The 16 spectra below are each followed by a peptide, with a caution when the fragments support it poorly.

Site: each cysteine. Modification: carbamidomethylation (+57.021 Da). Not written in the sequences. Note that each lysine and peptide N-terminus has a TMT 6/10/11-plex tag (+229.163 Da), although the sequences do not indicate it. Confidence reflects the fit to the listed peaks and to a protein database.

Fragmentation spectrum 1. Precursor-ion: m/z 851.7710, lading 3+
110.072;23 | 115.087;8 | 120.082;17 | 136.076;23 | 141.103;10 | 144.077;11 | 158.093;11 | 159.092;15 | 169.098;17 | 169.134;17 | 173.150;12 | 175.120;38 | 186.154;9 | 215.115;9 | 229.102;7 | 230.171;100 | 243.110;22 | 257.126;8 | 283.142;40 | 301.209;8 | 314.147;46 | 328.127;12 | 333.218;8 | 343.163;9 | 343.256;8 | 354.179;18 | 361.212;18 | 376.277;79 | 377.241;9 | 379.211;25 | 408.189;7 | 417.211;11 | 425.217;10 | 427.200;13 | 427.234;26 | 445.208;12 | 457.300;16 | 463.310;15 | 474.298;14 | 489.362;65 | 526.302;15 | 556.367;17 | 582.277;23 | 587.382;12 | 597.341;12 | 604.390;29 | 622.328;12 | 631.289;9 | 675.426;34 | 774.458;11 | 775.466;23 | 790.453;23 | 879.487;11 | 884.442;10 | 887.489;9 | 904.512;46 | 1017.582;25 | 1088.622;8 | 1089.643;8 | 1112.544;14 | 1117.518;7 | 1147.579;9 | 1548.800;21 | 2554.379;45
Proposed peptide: unknown

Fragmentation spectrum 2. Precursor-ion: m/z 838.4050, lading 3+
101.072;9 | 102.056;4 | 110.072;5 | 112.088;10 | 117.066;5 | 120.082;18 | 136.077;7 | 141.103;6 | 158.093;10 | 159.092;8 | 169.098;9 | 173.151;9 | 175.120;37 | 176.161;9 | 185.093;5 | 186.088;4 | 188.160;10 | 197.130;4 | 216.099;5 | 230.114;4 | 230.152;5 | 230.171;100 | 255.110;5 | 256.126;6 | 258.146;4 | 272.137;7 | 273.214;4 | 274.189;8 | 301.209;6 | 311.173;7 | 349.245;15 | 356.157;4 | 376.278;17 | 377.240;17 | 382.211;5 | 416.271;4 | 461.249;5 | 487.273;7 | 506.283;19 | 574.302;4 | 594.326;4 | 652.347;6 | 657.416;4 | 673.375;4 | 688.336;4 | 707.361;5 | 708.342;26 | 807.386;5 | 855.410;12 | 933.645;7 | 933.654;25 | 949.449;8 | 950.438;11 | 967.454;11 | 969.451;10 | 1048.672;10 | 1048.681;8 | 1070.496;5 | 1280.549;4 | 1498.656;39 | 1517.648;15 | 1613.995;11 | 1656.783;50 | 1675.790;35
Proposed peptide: none found

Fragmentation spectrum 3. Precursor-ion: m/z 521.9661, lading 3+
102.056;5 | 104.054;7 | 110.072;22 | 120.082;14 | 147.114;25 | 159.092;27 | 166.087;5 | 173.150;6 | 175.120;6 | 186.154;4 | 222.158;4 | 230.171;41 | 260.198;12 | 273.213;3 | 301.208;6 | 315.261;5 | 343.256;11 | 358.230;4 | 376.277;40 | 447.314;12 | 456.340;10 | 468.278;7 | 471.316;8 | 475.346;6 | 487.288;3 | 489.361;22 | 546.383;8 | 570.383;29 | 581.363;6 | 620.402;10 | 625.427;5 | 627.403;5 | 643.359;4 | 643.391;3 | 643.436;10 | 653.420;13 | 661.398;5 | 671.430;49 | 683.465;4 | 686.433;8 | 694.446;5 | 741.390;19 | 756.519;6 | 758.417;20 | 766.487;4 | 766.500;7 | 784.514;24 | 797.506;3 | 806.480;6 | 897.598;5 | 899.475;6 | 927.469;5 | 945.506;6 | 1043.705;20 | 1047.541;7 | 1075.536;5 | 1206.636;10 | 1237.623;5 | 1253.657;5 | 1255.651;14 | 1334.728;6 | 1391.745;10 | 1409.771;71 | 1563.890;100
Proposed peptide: AWRDWMLK - 0.98
From protein: Thiol:disulfide interchange protein (H16_A3331, Q0K6H1)
Peak assignments: 104.05 is immonium M, 159.09 is immonium W, 230.17 is whole tag, 273.21 is a1, 301.21 is b1, 376.28 is y1, 487.29 is b2, 489.36 is y2, 620.40 is y3, 643.39 is b3, 741.39 is b4-NH3, 758.42 is b4, 806.48 is y4, 927.47 is b5-NH3, 1047.54 is a6, 1075.54 is b6, 1563.89 is prec

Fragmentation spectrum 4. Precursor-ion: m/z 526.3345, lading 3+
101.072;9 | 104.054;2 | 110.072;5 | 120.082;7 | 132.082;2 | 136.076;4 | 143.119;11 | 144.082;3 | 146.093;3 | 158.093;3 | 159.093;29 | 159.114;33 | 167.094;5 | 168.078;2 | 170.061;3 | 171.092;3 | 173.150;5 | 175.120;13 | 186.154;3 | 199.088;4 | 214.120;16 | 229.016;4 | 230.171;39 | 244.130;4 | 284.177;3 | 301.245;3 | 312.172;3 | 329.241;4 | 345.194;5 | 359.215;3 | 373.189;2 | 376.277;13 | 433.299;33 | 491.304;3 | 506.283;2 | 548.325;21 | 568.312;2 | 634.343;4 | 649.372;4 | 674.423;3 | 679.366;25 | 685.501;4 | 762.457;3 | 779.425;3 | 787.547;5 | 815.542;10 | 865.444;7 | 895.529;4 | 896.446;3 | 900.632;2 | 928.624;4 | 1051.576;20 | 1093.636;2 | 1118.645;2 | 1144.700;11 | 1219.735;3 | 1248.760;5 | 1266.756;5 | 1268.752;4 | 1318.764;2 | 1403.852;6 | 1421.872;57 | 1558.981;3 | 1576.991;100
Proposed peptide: VKELTDGK - 0.95
From protein: ABC transporter substrate-binding protein (H16_A3688, Q0K5H6)
Peak assignments: 230.17 is whole tag, 301.25 is a1, 329.24 is b1, 376.28 is y1, 433.30 is y2, 548.33 is y3, 649.37 is y4, 762.46 is y5, 787.55 is a3, 815.54 is b3, 900.63 is a4, 928.62 is b4, 1144.70 is b6, 1248.76 is y7, 1576.99 is prec

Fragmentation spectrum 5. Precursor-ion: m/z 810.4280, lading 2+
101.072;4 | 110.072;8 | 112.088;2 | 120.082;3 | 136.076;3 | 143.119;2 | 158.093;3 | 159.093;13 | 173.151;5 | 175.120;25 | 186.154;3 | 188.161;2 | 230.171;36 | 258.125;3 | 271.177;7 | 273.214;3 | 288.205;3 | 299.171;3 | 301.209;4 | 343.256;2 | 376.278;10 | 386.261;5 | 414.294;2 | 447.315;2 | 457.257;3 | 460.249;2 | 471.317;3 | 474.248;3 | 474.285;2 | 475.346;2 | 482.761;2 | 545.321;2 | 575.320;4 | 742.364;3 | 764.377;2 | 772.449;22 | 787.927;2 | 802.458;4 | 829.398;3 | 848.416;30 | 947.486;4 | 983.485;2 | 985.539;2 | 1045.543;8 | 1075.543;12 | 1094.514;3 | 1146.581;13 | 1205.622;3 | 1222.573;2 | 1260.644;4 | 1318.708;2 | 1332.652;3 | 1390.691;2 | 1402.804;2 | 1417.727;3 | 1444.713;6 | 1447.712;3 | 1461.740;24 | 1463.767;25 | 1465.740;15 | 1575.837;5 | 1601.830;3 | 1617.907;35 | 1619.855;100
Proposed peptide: unknown

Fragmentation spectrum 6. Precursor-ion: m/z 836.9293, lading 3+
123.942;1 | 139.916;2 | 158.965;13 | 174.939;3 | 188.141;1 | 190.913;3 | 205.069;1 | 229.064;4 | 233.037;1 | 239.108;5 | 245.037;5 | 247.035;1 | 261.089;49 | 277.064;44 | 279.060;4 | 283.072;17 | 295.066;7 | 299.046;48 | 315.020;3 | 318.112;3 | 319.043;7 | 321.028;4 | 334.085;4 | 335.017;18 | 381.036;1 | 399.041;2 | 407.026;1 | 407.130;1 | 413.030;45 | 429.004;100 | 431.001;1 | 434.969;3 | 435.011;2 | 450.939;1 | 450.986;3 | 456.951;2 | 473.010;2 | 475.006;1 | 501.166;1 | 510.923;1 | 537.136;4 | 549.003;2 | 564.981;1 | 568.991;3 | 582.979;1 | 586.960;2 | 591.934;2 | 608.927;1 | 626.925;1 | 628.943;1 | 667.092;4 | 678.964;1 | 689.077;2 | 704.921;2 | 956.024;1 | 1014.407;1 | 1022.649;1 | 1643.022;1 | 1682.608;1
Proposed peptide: no peptide assigned

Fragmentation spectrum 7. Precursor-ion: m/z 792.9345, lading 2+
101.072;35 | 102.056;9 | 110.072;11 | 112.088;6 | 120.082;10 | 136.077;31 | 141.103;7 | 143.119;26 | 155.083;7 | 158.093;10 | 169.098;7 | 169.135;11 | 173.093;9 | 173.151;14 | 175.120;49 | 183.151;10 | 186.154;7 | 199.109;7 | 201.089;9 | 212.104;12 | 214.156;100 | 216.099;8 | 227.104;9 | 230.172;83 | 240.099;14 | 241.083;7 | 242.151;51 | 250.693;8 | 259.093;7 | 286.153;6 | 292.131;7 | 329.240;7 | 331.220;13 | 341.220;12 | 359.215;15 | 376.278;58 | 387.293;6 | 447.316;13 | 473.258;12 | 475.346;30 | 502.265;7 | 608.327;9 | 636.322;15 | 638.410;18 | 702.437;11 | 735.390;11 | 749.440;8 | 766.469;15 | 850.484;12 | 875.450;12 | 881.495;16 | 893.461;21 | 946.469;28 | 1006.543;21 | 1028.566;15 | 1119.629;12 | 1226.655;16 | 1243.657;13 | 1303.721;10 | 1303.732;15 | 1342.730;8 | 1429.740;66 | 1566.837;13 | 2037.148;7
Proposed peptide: ENYVGTLIYQR - 0.95
From protein: Negative regulator of sigma24 activity (rseB, Q0K8M7)
Peak assignments: 101.07 is immonium Q, 102.06 is immonium E, 112.09 is immonium R-NH3, 136.08 is immonium Y, 158.09 is y1-NH3, 175.12 is y1, 230.17 is whole tag, 286.15 is y2-NH3, 331.22 is a1, 359.22 is b1, 473.26 is b2, 608.33 is a3, 636.32 is b3, 735.39 is b4, 850.48 is y7, 875.45 is b6-H2O, 893.46 is b6, 1006.54 is b7, 1119.63 is b8, 1226.66 is y10

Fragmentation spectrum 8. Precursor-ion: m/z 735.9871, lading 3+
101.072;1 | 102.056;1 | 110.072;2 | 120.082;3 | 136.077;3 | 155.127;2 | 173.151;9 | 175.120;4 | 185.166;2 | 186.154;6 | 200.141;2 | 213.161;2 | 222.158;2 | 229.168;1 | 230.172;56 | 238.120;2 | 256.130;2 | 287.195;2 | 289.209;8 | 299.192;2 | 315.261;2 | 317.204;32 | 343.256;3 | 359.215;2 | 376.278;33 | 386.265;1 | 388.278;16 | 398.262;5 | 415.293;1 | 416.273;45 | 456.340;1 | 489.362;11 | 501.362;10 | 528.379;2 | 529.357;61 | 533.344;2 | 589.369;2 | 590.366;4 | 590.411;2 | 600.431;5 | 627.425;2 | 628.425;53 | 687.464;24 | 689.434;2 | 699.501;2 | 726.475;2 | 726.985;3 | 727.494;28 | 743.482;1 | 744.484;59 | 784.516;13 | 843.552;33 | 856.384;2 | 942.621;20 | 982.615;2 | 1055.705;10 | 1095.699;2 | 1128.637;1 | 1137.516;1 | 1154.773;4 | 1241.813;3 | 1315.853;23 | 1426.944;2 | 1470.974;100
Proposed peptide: no reliable match

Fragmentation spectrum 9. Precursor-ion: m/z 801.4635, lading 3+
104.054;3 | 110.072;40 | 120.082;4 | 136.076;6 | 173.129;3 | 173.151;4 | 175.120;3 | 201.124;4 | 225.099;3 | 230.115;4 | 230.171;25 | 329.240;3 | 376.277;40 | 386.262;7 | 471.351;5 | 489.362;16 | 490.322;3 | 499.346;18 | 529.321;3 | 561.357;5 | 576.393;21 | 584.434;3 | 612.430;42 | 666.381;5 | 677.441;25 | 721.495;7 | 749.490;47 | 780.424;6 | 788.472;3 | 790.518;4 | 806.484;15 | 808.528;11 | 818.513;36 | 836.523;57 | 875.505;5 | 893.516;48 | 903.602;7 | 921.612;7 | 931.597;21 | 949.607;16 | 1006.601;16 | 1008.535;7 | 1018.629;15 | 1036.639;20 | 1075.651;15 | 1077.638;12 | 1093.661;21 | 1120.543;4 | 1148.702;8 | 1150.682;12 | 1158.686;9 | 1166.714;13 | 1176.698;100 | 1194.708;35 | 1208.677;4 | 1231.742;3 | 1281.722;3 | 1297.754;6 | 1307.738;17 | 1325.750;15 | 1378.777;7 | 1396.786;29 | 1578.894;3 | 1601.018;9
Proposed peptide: VGILHSLSGTMAISETSLK - 0.99
Peak assignments: 104.05 is immonium M, 110.07 is immonium H, 173.13 is SL-CO internal, 201.12 is SL internal, 225.10 is HS internal, 230.17 is whole tag, 329.24 is b1, 376.28 is y1, 386.26 is b2, 471.35 is a3, 489.36 is y2, 499.35 is b3, 576.39 is y3, 584.43 is a4, 612.43 is b4, 677.44 is y4, 721.50 is a5, 749.49 is b5, 788.47 is y5-H2O, 806.48 is y5, 808.53 is a6, 818.51 is b6-H2O, 836.52 is b6, 875.51 is y6-H2O, 893.52 is y6, 921.61 is a7, 931.60 is b7-H2O, 949.61 is b7, 1006.60 is y7, 1018.63 is b8-H2O, 1036.64 is b8, 1075.65 is b9-H2O, 1077.64 is y8, 1093.66 is b9, 1166.71 is a10, 1176.70 is b10-H2O, 1194.71 is b10, 1208.68 is y9, 1297.75 is a11, 1307.74 is b11-H2O, 1325.75 is b11, 1378.78 is b12-H2O, 1396.79 is b12, 1578.89 is b14-H2O

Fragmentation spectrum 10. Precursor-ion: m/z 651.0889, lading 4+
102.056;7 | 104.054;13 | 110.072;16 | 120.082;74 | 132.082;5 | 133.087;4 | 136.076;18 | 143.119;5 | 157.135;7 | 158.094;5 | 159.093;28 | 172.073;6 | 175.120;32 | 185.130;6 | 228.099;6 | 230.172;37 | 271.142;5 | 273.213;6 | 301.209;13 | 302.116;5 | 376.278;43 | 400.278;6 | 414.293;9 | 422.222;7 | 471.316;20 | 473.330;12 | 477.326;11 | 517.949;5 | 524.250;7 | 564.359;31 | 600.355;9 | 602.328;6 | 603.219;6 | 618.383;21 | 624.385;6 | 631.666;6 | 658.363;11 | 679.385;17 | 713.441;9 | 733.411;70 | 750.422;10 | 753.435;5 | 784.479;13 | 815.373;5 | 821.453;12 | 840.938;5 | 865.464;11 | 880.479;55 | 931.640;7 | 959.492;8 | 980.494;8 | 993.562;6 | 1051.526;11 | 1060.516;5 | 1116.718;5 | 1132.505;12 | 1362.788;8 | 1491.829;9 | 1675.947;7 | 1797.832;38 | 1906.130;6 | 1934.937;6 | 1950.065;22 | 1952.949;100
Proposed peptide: ALGFDFIASEGNVADWDSTK - 0.99
From protein: Acetoacetyl-CoA reductase (phaB, P14697)
Peak assignments: 102.06 is immonium E, 120.08 is immonium F, 157.14 is IA-CO internal, 159.09 is immonium W, 172.07 is GN internal, 185.13 is IA internal, 230.17 is whole tag, 271.14 is GNV internal, 273.21 is a1, 301.21 is b1, 302.12 is DW internal, 376.28 is y1, 414.29 is b2, 471.32 is b3, 477.33 is y2, 564.36 is y3, 618.38 is b4, 679.39 is y4, 733.41 is b5, 865.46 is y5, 880.48 is b6, 980.49 is y6, 993.56 is b7, 1051.53 is y7

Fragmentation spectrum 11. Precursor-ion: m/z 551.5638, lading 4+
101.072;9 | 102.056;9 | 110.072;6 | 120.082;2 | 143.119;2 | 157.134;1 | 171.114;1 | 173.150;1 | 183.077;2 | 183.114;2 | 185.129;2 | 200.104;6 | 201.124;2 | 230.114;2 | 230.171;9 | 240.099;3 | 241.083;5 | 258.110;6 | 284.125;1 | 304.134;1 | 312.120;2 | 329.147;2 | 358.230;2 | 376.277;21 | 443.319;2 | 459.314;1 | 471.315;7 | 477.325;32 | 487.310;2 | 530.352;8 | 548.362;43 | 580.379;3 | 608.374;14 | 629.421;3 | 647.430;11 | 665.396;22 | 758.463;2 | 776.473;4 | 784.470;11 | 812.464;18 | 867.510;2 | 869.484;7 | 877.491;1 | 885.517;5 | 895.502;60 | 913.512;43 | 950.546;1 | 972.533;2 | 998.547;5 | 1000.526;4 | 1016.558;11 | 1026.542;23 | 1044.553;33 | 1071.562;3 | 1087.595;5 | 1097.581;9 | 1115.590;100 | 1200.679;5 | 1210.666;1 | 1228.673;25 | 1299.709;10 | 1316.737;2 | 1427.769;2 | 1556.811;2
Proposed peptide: AGLHGFTMALAQEVATK - 0.99
From protein: Acetoacetyl-CoA reductase (phaB, P14697)
Peak assignments: 101.07 is immonium Q, 102.06 is immonium E, 110.07 is immonium H, 120.08 is immonium F, 143.12 is GL-CO internal, 157.13 is AL-CO internal, 171.11 is GL internal, 185.13 is AL internal, 200.10 is AQ internal, 230.11 is QE-CO internal, 230.17 is whole tag, 240.10 is QE-H2O internal, 258.11 is QE internal, 304.13 is TMA internal, 329.15 is AQE internal, 358.23 is b2, 376.28 is y1, 443.32 is a3, 459.31 is y2-H2O, 471.32 is b3, 477.33 is y2, 530.35 is y3-H2O, 548.36 is y3, 580.38 is a4, 608.37 is b4, 629.42 is y4-H2O, 647.43 is y4, 665.40 is b5, 758.46 is y5-H2O, 776.47 is y5, 784.47 is a6, 812.46 is b6, 885.52 is a7, 895.50 is b7-H2O, 913.51 is b7, 1016.56 is a8, 1026.54 is b8-H2O, 1044.55 is b8, 1087.60 is a9, 1097.58 is b9-H2O, 1115.59 is b9, 1200.68 is a10, 1210.67 is b10-H2O, 1228.67 is b10, 1299.71 is b11, 1427.77 is b12, 1556.81 is b13

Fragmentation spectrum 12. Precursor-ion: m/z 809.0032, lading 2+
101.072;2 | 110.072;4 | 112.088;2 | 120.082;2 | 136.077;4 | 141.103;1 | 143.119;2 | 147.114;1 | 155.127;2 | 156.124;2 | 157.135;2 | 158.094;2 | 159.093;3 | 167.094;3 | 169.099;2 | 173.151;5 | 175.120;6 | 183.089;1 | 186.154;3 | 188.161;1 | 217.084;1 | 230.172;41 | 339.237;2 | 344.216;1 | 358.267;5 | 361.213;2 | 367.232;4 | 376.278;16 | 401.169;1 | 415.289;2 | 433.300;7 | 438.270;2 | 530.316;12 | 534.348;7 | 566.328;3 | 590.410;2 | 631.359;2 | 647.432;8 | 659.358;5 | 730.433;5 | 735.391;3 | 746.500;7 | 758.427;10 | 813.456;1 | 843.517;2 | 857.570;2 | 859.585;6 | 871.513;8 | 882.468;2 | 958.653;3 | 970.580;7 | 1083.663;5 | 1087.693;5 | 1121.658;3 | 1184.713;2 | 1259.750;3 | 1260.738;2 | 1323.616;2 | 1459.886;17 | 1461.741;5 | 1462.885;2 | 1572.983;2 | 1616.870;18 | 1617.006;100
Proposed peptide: no reliable match

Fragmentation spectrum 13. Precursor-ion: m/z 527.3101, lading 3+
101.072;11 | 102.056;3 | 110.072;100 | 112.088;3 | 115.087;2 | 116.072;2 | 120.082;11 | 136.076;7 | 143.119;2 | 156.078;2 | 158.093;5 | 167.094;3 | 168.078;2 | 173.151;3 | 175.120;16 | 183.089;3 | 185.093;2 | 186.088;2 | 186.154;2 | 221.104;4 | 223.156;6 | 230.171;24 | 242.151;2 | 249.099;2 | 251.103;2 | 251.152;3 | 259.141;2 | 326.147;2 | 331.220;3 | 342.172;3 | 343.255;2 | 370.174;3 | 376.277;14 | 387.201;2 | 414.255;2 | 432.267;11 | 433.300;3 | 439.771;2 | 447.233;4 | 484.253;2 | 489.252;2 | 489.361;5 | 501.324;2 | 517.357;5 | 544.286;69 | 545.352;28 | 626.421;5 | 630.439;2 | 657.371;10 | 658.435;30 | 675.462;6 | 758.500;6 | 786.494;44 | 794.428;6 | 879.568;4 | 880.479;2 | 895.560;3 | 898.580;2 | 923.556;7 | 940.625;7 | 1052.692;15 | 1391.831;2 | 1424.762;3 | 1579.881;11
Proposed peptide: TTILQHIPSGQR - 0.98
From protein: Argininosuccinate synthase (argG, Q0JY61)
Peak assignments: 101.07 is immonium Q, 110.07 is immonium H, 112.09 is immonium R-NH3, 158.09 is y1-NH3, 175.12 is y1, 185.09 is PS internal, 186.09 is GQ internal, 223.16 is HI-CO internal, 230.17 is whole tag, 242.15 is LQ internal, 251.15 is HI internal, 331.22 is b1, 370.17 is PSGQ internal, 414.26 is b2-H2O, 432.27 is b2, 447.23 is y4, 517.36 is a3, 544.29 is y5, 545.35 is b3, 630.44 is a4, 657.37 is y6, 658.44 is b4, 758.50 is a5, 786.49 is b5, 794.43 is y7, 895.56 is a6, 923.56 is b6

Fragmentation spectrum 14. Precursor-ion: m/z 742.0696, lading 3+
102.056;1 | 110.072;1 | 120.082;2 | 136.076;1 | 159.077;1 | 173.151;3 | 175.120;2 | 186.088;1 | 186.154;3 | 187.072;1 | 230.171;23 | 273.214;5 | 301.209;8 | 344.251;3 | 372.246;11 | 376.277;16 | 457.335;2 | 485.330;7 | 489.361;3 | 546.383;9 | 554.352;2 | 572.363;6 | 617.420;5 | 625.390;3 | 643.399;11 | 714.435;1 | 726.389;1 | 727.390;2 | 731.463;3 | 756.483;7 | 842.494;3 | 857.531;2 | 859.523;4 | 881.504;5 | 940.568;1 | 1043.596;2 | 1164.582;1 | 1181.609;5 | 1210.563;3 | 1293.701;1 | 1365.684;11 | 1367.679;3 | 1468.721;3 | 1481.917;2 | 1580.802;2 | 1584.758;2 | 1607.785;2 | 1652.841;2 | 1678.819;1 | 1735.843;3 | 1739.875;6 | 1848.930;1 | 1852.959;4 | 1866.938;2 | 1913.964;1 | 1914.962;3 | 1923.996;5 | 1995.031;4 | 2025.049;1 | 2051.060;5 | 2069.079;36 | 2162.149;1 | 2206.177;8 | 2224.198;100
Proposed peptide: none found

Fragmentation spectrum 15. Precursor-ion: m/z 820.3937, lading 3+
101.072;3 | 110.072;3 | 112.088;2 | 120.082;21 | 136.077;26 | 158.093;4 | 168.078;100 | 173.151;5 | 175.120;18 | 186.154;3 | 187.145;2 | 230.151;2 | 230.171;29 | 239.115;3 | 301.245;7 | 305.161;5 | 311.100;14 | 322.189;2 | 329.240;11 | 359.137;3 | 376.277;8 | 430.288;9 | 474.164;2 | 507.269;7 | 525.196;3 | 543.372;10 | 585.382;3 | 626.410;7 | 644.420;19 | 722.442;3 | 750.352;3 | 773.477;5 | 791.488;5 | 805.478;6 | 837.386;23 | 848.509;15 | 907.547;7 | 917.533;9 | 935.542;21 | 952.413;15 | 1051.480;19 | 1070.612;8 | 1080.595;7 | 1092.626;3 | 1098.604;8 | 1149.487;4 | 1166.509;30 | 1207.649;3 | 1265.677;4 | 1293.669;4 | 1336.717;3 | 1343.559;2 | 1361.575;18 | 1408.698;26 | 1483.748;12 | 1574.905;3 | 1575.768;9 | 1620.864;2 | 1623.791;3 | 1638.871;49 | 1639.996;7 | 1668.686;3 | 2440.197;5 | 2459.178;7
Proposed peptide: no confident match

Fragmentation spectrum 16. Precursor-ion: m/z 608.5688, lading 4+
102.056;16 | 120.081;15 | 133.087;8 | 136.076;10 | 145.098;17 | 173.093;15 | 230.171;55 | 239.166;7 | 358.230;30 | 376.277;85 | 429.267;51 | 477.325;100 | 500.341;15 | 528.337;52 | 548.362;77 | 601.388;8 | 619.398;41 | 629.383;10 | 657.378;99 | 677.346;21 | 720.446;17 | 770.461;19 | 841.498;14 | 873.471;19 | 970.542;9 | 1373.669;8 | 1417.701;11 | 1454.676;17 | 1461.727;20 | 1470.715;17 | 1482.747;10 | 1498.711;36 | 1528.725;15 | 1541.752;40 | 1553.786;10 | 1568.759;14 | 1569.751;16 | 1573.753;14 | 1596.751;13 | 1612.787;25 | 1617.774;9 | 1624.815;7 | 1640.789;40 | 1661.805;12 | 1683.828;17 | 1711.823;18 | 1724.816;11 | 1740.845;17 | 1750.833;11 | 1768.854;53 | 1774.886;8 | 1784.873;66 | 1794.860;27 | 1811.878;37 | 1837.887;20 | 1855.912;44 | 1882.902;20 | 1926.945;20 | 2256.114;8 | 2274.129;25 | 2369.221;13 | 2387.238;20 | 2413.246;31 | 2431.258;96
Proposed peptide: unidentified

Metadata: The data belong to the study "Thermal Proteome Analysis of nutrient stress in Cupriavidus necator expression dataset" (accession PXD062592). The biological source of the sample is Cupriavidus necator H16. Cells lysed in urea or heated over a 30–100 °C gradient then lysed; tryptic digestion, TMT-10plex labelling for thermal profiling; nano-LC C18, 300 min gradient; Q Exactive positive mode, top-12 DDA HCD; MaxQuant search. Protease: trypsin. Instrument used: Q Exactive. Charge deconvolution was applied to those fragments whose charge was readable.